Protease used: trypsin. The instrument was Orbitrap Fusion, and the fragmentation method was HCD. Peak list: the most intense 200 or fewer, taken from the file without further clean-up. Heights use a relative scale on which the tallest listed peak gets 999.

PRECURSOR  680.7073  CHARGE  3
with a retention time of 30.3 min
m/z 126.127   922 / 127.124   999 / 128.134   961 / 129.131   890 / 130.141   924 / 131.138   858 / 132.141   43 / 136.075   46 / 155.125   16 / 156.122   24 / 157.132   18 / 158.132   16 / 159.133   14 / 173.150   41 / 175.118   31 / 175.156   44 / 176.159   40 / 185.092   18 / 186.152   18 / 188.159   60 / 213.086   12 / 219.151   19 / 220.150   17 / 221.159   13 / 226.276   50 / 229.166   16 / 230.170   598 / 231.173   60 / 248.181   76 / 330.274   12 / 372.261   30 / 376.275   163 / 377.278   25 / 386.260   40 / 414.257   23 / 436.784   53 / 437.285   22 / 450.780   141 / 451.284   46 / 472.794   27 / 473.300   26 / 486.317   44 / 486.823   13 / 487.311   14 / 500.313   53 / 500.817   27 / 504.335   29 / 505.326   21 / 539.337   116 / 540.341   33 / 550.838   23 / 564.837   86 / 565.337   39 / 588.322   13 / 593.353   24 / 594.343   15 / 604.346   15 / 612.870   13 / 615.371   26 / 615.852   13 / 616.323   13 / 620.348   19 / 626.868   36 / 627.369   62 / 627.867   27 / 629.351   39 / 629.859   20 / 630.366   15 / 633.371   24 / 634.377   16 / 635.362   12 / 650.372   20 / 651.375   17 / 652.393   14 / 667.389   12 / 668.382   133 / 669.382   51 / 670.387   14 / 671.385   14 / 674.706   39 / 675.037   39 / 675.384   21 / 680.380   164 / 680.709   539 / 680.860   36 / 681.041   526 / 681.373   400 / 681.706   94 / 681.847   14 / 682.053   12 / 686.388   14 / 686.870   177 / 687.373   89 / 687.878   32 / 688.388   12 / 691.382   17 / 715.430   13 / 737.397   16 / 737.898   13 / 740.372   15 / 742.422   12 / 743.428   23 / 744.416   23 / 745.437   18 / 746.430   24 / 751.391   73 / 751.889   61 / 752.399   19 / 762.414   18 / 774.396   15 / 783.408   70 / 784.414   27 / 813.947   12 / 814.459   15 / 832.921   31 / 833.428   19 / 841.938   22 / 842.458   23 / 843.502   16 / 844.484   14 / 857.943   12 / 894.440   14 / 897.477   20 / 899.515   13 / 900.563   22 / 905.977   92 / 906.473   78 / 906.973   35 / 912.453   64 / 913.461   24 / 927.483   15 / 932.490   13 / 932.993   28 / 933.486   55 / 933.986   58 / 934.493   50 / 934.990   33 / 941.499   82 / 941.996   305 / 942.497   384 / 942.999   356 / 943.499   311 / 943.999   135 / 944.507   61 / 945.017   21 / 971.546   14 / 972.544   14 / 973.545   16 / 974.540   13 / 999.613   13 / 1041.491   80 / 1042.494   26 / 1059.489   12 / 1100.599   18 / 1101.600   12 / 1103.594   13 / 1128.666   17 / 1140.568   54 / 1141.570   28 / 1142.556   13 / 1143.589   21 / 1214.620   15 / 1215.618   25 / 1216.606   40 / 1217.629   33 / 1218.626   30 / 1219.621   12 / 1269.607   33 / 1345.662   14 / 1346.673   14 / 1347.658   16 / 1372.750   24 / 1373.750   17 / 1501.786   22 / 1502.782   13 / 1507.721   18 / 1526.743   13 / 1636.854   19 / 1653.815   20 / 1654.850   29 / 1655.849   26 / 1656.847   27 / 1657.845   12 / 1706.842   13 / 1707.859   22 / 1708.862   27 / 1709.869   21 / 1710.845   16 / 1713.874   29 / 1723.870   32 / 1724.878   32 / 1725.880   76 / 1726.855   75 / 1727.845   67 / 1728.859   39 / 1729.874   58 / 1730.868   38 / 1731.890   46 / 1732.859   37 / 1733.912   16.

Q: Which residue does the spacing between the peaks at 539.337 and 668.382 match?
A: Measured gap 129.045 versus residue mass 129.043: a match to glutamate (E).

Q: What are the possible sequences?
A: (+229.16)-PSK(+229.16)EVEEDEYK(+229.16) (prob. 0.99)

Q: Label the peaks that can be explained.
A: reporter (126.127) | reporter (127.124) | reporter (128.134) | reporter (129.131) | reporter (130.141) | reporter (131.138) | reporter iso1 (132.141) | Imm-Y (136.075) | whole tag (230.170) | whole tag iso1 (231.173) | y1 (376.275) | y1 iso1 (377.278) | b3^2 (386.260) | b2 (414.257) | b4^2 (450.780) | b4^2 iso1 (451.284) | b5^2 (500.313) | b5^2 iso1 (500.817) | y2 (539.337) | y2 iso1 (540.341) | b6^2 (564.837) | b6^2 iso1 (565.337) | b7-H2O^2 (620.348) | b7^2 (629.351) | y3-H2O (650.372) | y3 (668.382) | y3 iso1 (669.382) | y3 iso2 (670.387) | p-H2O^3 (674.706) | p-H2O^3 iso1 (675.037) | p^3 (680.709) | p^3 iso1 (681.041) | p^3 iso2 (681.373) | p^3 iso3 (681.706) | b8^2 (686.870) | b8^2 iso1 (687.373) | b8^2 iso2 (687.878) | b9^2 (751.391) | b9^2 iso1 (751.889) | y4 (783.408) | y4 iso1 (784.414) | y9^2 (813.947) | b10^2 (832.921) | b10^2 iso1 (833.428) | y5-H2O (894.440) | b4 (900.563) | y5 (912.453) | y5 iso1 (913.461) | b5 (999.613) | y6 (1041.491) | y6 iso1 (1042.494) | b6 (1128.666) | y7 (1140.568) | y7 iso1 (1141.570) | y8 (1269.607) | b8 (1372.750) | b8 iso1 (1373.750) | b9 (1501.786) | b9 iso1 (1502.782) | y10 (1713.874)

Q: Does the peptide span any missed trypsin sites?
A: 1 (after K3).

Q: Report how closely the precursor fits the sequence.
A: Computed m/z 680.7083, giving -1.5 ppm error.

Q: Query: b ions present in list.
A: b2, b3, b4, b5, b6, b7, b8, b9 and b10.

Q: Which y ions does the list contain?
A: y1, y2, y3, y4, y5, y6, y7, y8, y9 and y10.